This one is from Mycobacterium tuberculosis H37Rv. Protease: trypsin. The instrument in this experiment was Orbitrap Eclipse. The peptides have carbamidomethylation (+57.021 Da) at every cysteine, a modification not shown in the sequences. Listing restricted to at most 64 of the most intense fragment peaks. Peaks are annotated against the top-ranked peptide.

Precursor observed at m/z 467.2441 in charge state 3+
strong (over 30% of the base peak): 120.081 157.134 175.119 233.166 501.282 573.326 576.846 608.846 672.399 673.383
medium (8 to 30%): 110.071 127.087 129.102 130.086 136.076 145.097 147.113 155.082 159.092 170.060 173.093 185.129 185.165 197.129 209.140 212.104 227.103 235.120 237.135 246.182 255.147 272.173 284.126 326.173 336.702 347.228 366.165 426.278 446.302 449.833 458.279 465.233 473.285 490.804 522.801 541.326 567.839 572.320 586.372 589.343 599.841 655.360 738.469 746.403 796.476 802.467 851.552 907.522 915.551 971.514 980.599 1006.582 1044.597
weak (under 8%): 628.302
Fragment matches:
y_1 +R 175.119
y_2 +P 272.173
y_4 +TQ 501.282
y_5 +A 572.320
b_3 +MPH 366.165
b_4 +V 465.233
b_5 +Y 628.302
y_2-NH3 255.147
y_6-H2O 655.360
imm H 110.071
imm Y 136.076
Proposed sequence: MPHVYVTATQPR
Match confidence: 99%
Monoisotopic mass: 1398.7078 Da
Bond coverage: 7 of 11
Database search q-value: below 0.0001
Species: Mycobacterium tuberculosis
Neutral mass: 1398.710 Da
Apparently also in the isolation window: AIATEIGRPVM[Oxidation]VK, charge 3, m/z 467.60; its peaks: y_1 147.113, b_2 185.129, y_2 246.182, y_5 589.343, y_7 802.467, y_8 915.551, y_9 1044.597